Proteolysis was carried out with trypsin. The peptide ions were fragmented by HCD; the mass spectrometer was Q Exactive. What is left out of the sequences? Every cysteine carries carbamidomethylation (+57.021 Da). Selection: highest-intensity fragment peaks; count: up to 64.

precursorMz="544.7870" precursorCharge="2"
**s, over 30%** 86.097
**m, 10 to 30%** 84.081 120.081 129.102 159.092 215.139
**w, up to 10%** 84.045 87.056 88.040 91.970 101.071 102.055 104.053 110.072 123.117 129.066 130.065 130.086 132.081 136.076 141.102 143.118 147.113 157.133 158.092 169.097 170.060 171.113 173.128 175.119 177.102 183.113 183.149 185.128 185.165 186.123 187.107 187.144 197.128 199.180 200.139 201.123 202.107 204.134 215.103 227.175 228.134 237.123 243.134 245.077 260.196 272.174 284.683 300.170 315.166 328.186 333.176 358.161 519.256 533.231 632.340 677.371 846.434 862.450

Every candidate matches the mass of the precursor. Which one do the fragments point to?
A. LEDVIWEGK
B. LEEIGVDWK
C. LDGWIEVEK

A; LEDVIWEGK.

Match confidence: near certain, 99%
Assignments:
84.045,imm. E-H2O
84.081,imm. K-NH3
86.097,imm. L/I
88.040,imm. D
102.055,imm. E
129.102,y1-H2O
130.086,y1-NH3
147.113,y1
159.092,imm. W
186.123,y2-H2O
187.107,y2-NH3
204.134,y2
215.103,internal-DV
215.139,a2
243.134,b2
245.077,internal-ED
272.174,internal-IW-CO
300.170,internal-IW
315.166,y3-H2O
328.186,internal-DVI
333.176,y3
358.161,b3
519.256,y4
632.340,y5
846.434,y7